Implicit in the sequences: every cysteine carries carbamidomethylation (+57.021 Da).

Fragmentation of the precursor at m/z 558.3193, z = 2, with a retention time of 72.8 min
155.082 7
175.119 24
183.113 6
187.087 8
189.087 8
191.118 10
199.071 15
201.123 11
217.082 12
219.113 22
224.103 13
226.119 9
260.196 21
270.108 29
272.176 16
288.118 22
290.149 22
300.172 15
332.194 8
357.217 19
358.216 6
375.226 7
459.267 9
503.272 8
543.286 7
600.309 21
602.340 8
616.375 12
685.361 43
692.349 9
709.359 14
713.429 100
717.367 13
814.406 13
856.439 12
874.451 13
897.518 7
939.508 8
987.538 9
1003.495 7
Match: KLDDLGVDLK [high, 90%]
Calculated mass: 1114.6234 Da; Precursor error: +0.6 ppm; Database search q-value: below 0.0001
Annotated peaks:
260.196 → y2
357.217 → b3
375.226 → y3
856.439 → b8
874.451 → y8
987.538 → y9
Looks chimeric with: LGTQDVAAWR, 2+, precursor 558.79. Ions: y1 175.119, y4 503.272, y5 602.340, y6 717.367, y9 1003.495

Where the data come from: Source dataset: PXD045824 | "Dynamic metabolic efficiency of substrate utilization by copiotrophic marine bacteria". Species listed for the study: Alteromonas macleodii and Ruegeria pomeroyi DSS-3. Experimental condition: strain: DSS-3; material: cells; medium: acetate. Digestion of the proteins employed trypsin. Acquisition instrument: Orbitrap Fusion.